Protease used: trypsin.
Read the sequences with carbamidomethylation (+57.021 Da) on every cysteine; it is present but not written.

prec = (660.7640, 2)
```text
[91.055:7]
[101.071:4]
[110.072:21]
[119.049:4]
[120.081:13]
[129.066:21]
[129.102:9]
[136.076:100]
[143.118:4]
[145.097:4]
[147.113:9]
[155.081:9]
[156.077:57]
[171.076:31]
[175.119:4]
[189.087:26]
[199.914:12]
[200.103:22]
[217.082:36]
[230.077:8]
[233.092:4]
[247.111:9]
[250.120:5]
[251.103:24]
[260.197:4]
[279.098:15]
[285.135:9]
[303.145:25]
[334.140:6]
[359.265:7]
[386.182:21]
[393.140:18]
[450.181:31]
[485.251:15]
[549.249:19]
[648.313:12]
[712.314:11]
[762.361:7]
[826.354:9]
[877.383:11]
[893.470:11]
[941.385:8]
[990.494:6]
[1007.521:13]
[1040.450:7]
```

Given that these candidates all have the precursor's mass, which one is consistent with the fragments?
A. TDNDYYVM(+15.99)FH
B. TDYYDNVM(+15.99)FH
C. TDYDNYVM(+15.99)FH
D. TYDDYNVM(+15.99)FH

C.

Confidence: 0.99
Peaks accounted for: 110.072 imm. H | 120.081 imm. F | 136.076 imm. Y | 156.077 y1 | 189.087 a2 | 217.082 b2 | 230.077 internal-DN | 247.111 internal-VM(+15.99) | 251.103 internal-DY-28 | 279.098 internal-DY | 285.135 y2-18 | 303.145 y2 | 386.182 y3-64 | 393.140 internal-YDN | 450.181 y3 | 485.251 y4-64 | 549.249 y4 | 648.313 y5-64 | 712.314 y5 | 762.361 y6-64 | 826.354 y6 | 877.383 y7-64 | 941.385 y7 | 1040.450 y8-64